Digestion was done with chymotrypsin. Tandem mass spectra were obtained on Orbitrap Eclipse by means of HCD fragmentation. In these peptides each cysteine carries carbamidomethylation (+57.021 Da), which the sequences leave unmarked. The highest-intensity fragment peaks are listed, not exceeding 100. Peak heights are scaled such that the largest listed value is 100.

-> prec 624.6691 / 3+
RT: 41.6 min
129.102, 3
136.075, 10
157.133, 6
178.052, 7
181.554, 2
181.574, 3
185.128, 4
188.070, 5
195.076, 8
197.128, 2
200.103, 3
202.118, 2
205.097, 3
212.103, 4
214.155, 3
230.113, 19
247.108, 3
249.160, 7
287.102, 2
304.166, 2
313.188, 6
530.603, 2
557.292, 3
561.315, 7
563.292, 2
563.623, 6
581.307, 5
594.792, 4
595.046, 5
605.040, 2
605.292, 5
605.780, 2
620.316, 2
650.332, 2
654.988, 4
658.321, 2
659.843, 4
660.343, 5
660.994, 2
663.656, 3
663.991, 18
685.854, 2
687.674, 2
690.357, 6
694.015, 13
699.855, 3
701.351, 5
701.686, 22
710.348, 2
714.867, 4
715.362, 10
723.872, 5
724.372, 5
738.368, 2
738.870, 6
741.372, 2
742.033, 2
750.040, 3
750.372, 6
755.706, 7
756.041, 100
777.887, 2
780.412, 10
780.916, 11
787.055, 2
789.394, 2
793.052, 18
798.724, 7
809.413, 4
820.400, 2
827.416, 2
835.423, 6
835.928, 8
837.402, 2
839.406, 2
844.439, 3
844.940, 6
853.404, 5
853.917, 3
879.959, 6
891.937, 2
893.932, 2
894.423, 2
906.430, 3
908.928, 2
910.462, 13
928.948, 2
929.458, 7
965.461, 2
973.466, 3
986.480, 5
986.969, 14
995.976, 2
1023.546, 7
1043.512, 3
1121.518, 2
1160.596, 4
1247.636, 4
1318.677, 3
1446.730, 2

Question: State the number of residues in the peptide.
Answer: The peptide is 16 residues long.

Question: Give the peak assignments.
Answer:
- y4, 581.307
- y5, 710.348
- y6, 809.413
- y7, 910.462
- y8, 1023.546
- y9, 1160.596
- y10, 1247.636
- y11, 1318.677
- y11 2+, 659.843
- y12, 1446.730
- y12 2+, 723.872
- y13 2+, 780.412
- y14 2+, 844.439
- y15 2+, 879.959
- b2, 185.128
- b3, 313.188
- y4-H2O, 563.292
- y12-H2O 2+, 714.867
- y12-NH3 2+, 715.362
- y14-NH3 2+, 835.928
- a2, 157.133
- imm(Y), 136.075
- y11 2+ isotope, 660.343
- y12 2+ isotope, 724.372
- y13 2+ isotope, 780.916

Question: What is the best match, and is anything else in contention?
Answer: LAQIQASHITVERKDY
Assignment confidence: 99%

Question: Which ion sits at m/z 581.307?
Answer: Peak at m/z 581.307, assigned y4: the last 4 residues (RKDY), charge 1+.